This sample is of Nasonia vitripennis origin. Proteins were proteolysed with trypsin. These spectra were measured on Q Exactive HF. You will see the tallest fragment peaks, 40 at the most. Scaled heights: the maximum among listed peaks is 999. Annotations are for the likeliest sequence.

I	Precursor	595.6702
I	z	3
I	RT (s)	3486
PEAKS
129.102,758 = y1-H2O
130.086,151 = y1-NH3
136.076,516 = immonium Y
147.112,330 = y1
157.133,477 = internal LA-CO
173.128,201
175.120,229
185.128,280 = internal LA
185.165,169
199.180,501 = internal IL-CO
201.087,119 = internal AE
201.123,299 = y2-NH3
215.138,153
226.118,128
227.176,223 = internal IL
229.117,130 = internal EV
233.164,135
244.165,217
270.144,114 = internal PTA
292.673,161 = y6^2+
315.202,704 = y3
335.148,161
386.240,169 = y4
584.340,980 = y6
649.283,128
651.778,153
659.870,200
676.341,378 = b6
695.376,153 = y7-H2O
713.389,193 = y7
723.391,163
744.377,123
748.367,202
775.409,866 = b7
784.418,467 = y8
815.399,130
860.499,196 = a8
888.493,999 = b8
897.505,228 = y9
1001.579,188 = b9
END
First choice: GGLRYEVILAEPTAPAK
Est. probability: 99%
Modifications: none | Precursor error: +3.1 ppm | Share of listed intensity explained: 79% | Backbone bonds with an ion: 9 of 16 | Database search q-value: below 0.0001 | Measured neutral mass: 1783.989 Da